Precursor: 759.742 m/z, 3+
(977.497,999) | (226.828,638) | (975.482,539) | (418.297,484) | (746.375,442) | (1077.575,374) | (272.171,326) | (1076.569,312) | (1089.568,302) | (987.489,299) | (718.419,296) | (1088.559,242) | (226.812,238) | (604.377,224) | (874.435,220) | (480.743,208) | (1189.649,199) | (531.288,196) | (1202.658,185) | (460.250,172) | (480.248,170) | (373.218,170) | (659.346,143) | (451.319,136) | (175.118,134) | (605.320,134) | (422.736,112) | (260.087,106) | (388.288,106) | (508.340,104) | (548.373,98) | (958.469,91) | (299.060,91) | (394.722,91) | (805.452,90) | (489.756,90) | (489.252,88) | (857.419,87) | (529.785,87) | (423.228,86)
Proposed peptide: [+304.2071]-LWNSGDVLLTQSQASTPR [0.99]
PTMs: a TMTpro tag on the N-terminus
Chemical formula: C93[13C]7H162N26[15N]2O32
Cleavages seen: 16 of 17
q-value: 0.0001
Taxon: Bdellovibrio bacteriovorus
Order not shown by the fragments: G5-D6
Ion assignments:
175.118 → y1
260.087 → internal SGD
272.171 → y2
373.218 → y3
418.297 → b1
460.250 → y4
531.288 → y5
604.377 → b2
659.346 → y6
718.419 → b3
746.375 → y7
805.452 → b4
874.435 → y8
975.482 → y9
977.497 → b6
1076.569 → b7
1077.575 → b7 M+1
1088.559 → y10
1089.568 → y10 M+1
1189.649 → b8

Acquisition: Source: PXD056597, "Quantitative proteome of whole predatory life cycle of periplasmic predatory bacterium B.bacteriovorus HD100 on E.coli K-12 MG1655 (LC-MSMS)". The biological source of the sample is Bdellovibrio bacteriovorus HD100. Experimental condition: strain: HD100 and K-12 MG1655; material: cell pellet; genotype: wild type; medium: Ca/HEPES buffer. For digestion, trypsin was used. The mass spectrometer was Orbitrap Fusion Lumos.